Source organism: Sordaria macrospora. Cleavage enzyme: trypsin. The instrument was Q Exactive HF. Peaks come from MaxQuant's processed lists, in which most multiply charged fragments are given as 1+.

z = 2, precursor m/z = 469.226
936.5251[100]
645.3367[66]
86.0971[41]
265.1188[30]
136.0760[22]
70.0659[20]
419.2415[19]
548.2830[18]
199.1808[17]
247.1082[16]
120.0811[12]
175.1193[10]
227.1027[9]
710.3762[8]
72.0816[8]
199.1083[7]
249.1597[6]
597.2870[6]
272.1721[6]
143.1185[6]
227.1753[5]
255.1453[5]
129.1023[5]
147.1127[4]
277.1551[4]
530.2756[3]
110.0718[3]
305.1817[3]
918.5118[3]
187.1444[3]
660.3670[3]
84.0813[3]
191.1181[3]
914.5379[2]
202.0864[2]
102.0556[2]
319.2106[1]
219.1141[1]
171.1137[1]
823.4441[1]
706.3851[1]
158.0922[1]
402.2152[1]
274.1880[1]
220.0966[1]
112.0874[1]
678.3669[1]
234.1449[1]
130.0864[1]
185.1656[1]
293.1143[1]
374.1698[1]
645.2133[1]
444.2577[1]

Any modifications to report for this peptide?
The answer is no.

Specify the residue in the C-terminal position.
R = arginine.

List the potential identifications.
EYPEFPR
Reliability: very strong

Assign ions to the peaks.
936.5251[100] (unassigned)
645.3367[66] (y5)
86.0971[41] (unassigned)
265.1188[30] (a2)
136.0760[22] (immonium Y)
70.0659[20] (immonium P)
419.2415[19] (y3)
548.2830[18] (y4)
199.1808[17] (unassigned)
247.1082[16] (unassigned)
120.0811[12] (immonium F)
175.1193[10] (y1)
227.1027[9] (internal PE)
710.3762[8] (unassigned)
72.0816[8] (unassigned)
199.1083[7] (internal PE-CO)
249.1597[6] (unassigned)
597.2870[6] (unassigned)
272.1721[6] (y2)
143.1185[6] (unassigned)
227.1753[5] (unassigned)
255.1453[5] (y2-NH3)
129.1023[5] (unassigned)
147.1127[4] (unassigned)
277.1551[4] (unassigned)
530.2756[3] (y4-H2O)
110.0718[3] (unassigned)
305.1817[3] (unassigned)
918.5118[3] (unassigned)
187.1444[3] (unassigned)
660.3670[3] (unassigned)
84.0813[3] (unassigned)
191.1181[3] (unassigned)
914.5379[2] (unassigned)
202.0864[2] (unassigned)
102.0556[2] (a1)
319.2106[1] (unassigned)
219.1141[1] (unassigned)
171.1137[1] (unassigned)
823.4441[1] (unassigned)
706.3851[1] (unassigned)
158.0922[1] (y1-NH3)
402.2152[1] (y3-NH3)
274.1880[1] (unassigned)
220.0966[1] (unassigned)
112.0874[1] (immonium R-NH3)
678.3669[1] (unassigned)
234.1449[1] (unassigned)
130.0864[1] (unassigned)
185.1656[1] (unassigned)
293.1143[1] (b2)
374.1698[1] (internal PEF)
645.2133[1] (unassigned)
444.2577[1] (unassigned)

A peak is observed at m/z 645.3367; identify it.
The peak at m/z 645.3367 belongs to y5, i.e. the last 5 residues (PEFPR), charge 1+.

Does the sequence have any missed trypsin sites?
No missed cleavages.